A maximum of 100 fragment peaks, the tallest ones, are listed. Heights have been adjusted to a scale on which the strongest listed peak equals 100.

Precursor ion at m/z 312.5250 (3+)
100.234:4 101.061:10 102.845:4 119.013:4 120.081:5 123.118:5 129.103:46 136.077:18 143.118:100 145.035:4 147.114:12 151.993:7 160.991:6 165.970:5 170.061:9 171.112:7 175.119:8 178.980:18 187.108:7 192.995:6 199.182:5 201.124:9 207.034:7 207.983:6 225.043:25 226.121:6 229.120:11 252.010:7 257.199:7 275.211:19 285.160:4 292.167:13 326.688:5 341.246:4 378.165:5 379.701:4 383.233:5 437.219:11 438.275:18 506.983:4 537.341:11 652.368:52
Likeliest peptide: GLIDVYKK
Match probability: 65%
Alternatives: GLLDVYKK [30%]
Precursor neutral mass: 934.553 Da
Fragment assignments for the first candidate: y1-H2O = 129.103, immonium Y = 136.077, a2 = 143.118, y1 = 147.114, b2 = 171.112, internal-ID-CO = 201.124, internal-ID = 229.120, y2-H2O = 257.199, y2 = 275.211, internal-YK = 292.167, y5²⁺ = 326.688, y6²⁺ = 383.233, y3 = 438.275, y4 = 537.341, y5 = 652.368

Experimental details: The sample was obtained from Saccharomyces cerevisiae. The sample: material: mitochondria; genotype: wild type; method: Orbitrap Exploris 480, DDA positive mode. Digested with trypsin. Note that fragmentation was by HCD.